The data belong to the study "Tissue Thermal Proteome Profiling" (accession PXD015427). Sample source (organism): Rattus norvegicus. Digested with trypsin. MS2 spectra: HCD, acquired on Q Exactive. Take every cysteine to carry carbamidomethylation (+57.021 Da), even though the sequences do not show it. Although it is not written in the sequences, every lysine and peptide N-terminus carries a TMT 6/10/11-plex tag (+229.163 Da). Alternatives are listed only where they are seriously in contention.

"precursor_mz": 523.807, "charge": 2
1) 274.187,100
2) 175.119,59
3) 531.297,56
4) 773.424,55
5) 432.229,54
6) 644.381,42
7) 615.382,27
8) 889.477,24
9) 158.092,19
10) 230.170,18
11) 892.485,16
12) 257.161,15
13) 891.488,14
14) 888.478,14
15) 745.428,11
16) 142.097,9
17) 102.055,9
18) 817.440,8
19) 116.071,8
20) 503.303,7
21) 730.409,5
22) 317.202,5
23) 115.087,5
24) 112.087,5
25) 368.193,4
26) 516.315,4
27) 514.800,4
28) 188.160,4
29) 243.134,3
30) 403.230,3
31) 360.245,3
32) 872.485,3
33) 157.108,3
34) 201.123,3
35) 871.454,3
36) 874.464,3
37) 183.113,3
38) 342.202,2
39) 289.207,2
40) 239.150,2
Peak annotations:
| m/z | ion |
|---|---|
| 175.119 | y1+ |
| 274.187 | y2+ |
| 403.230 | y3+ |
| 516.315 | y4+ |
| 615.382 | y5+ |
| 730.409 | y6+ |
| 317.202 | b1+ |
| 432.229 | b2+ |
| 531.297 | b3+ |
| 644.381 | b4+ |
| 773.424 | b5+ |
| 872.485 | b6+ |
| 157.108 | y1-H2O+ |
| 158.092 | y1-NH3+ |
| 257.161 | y2-NH3+ |
| 289.207 | a1+ |
| 503.303 | a3+ |
| 745.428 | a5+ |
| 514.800 | prec-H2O++ |
| 243.134 | internal-IE |
| 342.202 | internal-VIE |
| 102.055 | immonium E |
| 112.087 | immonium R-NH3 |
| 230.170 | whole tag |
Best candidate: SDVIEVR, near certain, 99%
Theoretical neutral mass: 1045.5971 Da | Backbone bonds with an ion: 6 of 6 | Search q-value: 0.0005 | Neutral mass: 1045.599 Da